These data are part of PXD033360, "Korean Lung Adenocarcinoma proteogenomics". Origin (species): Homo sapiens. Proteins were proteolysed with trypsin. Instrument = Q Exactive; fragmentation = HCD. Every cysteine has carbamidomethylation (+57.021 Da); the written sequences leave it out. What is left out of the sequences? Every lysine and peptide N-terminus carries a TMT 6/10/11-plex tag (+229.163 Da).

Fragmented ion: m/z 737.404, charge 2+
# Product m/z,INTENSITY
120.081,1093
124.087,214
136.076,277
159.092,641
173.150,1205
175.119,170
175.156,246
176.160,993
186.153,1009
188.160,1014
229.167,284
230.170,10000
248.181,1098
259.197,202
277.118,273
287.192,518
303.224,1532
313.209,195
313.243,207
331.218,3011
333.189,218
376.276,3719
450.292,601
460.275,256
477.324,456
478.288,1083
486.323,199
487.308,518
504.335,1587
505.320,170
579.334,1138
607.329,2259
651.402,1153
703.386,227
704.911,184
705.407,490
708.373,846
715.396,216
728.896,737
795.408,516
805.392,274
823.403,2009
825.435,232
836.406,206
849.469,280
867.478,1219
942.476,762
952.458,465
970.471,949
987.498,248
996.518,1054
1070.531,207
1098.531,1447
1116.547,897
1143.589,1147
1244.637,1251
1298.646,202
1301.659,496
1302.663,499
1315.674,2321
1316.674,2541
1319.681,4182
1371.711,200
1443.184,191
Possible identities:
  TFEESFQK, very strong, 99%
Modified residues: only the fixed ones | Backbone bonds with an ion: 6 of 7 | Organism: Homo sapiens
Fragment matches:
mz,ion
120.081,immonium F
230.170,intact tag
277.118,FE internal
303.224,a1
331.218,b1
376.276,y1
450.292,a2
460.275,b2-H2O
478.288,b2
486.323,y2-H2O
487.308,y2-NH3
504.335,y2
579.334,a3
607.329,b3
651.402,y3
728.896,precursor-NH3^2+
795.408,a5
805.392,b5-H2O
823.403,b5
849.469,y5-H2O
867.478,y5
942.476,a6
952.458,b6-H2O
970.471,b6
996.518,y6
1070.531,a7
1098.531,b7
1143.589,y7